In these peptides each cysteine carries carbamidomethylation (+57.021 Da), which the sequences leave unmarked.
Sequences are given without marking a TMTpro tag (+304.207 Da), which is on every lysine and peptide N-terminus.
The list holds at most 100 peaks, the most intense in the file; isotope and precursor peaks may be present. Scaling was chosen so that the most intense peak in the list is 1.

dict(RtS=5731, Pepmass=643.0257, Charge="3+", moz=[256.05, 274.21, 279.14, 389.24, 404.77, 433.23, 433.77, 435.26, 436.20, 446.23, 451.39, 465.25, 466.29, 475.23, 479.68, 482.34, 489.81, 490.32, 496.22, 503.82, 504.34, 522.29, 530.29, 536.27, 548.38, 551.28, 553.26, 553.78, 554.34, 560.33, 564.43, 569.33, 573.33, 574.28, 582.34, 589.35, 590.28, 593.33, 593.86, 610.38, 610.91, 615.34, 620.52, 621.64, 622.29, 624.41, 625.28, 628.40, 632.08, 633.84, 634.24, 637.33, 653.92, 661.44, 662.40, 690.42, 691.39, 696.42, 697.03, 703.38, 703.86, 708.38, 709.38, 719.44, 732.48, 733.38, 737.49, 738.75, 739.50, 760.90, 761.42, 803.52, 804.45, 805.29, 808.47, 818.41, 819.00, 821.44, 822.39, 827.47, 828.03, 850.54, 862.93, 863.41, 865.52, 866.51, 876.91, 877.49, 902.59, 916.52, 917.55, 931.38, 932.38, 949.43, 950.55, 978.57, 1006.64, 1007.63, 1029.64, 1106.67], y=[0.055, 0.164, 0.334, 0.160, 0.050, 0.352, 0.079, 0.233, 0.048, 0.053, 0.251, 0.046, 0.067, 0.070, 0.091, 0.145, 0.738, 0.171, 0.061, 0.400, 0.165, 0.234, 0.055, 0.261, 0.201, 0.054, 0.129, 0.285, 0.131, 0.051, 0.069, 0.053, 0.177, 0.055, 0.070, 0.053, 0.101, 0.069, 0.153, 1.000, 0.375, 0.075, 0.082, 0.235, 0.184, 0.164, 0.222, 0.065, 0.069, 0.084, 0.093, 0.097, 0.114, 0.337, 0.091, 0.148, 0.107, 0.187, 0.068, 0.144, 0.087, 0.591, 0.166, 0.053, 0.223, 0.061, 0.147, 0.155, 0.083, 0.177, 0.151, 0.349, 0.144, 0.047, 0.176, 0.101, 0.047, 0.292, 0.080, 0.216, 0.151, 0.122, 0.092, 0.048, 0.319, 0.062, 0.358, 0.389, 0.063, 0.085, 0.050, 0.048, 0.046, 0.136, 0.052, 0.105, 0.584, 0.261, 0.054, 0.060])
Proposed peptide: TLAAFGLQLATM(ox)DVR, 99%
PTMs: oxidation on M12
Calculated monoisotopic mass: 1926.0569 Da
Precursor error: -0.9 ppm
Intensity explained: 39%
Bond coverage: 11 of 14
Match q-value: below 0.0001
Protein: Phosphoenolpyruvate carboxylase (ppc, A0A291Q9V6)
Location: 396-410
Precursor neutral mass: 1926.055 Da
Residues whose order the peaks leave open: T1-A4
Interpreted peaks: 610.38 [b9 2+], 489.81 [b7 2+], 708.38 [y6], 876.91 [b14 2+], 433.23 [b6 2+], 661.44 [b4], 865.52 [b6], 821.44 [y7], 553.78 [b8 2+], 536.27 [y4], 827.47 [b13 2+], 808.47 [b5], 709.38 [y6 M+1], 274.21 [y2], 389.24 [y3], 949.43 [y8], 978.57 [b7], 818.41 [b13-H2O 2+], 637.33 [y5], 662.40 [b4 M+1], 633.84 [y11 2+], 822.39 [y7 M+1], 475.23 [y8 2+], 866.51 [b6 M+1], 1106.67 [b8], 950.55 [y8 M+1], 560.33 [y10 2+]

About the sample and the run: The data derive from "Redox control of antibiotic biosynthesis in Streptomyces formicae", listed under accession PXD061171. The origin of the sample is Streptomyces formicae. Protease used: trypsin. MS2 spectra: CID, acquired on Orbitrap Eclipse. The fragment scans are low resolution (about ±0.5 m/z).